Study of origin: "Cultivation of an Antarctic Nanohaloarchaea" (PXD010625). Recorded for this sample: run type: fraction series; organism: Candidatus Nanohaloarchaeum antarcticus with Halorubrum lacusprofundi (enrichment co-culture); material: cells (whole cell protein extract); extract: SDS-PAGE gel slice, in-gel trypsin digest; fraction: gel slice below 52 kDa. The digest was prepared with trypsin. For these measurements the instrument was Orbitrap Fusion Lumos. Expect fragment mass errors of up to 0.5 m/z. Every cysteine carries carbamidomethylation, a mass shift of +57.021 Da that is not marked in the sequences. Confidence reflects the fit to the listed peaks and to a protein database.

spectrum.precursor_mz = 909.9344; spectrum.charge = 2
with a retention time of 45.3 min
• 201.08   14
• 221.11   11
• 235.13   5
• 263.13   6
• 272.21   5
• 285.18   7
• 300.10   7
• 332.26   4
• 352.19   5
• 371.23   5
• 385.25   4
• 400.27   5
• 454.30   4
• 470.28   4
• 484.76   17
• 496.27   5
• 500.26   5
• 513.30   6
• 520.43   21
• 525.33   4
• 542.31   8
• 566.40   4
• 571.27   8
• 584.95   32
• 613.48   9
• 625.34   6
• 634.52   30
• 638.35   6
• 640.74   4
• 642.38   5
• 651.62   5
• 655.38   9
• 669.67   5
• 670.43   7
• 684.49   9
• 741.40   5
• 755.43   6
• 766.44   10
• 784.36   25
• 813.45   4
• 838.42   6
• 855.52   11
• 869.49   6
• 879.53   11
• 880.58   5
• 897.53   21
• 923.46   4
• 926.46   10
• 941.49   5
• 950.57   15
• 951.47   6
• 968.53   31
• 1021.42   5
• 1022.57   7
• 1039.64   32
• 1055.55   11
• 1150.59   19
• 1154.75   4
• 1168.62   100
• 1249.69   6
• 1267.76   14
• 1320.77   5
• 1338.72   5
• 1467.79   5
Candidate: LNGLDAAELAAEVAEMMA (99%)
PTMs: none | Elemental formula: C76H127N19O28S2 | Mass error: +0.2 ppm | Bonds covered: 12 of 17 | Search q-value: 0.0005 | Order taken from the database: L1-G3, L4-D5, M17-A18
Interpreted peaks: 1168.62 (b12); 1039.64 (b11); 968.53 (b10); 784.36 (b8); 897.53 (b9); 1150.59 (b12-H2O); 950.57 (b10-H2O); 1267.76 (b13); 879.53 (b9-H2O); 221.11 (y2); 766.44 (b8-H2O); 655.38 (b7); 1022.57 (b11-NH3); 285.18 (b3); 638.35 (b7-NH3); 513.30 (b5); 1249.69 (b13-H2O); 869.49 (a9); 1320.77 (b14-H2O); 1467.79 (b15); 352.19 (y3); 496.27 (b5-NH3); 1338.72 (b14); 566.40 (b6-H2O)